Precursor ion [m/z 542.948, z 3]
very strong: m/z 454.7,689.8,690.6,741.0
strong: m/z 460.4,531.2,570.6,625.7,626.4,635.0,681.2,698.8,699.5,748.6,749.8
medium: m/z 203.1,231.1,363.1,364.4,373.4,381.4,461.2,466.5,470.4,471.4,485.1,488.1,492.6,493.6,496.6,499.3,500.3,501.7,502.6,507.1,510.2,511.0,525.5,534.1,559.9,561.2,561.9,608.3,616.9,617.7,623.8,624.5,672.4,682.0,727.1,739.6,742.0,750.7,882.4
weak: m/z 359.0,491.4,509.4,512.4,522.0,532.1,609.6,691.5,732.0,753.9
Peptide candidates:
* MVQEHSGLHVQPHK	0.99
Calculated mass: 1625.8096 Da
Residues whose order the peaks leave open: H5-L8
Ion assignments:
* 741.0 = b(13)^2+
* 698.8 = y(12)^2+
* 635.0 = y(11)^2+
* 570.6 = y(10)^2+
* 748.6 = y(13)^2+
* 203.1 = a(2)
* 510.2 = b(9)^2+
* 231.1 = b(2)
* 466.5 = y(12)^3+
* 559.9 = b(10)^2+
* 623.8 = b(11)^2+
* 488.1 = b(4)
* 381.4 = y(3)
* 882.4 = b(8)
* 672.4 = b(12)^2+
* 359.0 = b(3)
* 509.4 = y(4)
* 491.4 = y(4)-H2O
* 732.0 = b(13)-H2O^2+

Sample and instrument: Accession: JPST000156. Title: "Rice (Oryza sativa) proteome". Origin (species): Oryza sativa. Recorded for this sample: material: undifferentiated cultured cells; extract: tryptic digest; fraction: IEF fraction 5. The proteins had been digested by trypsin. MS used: LTQ Orbitrap. MS2 resolution: low (0.5 m/z tolerance).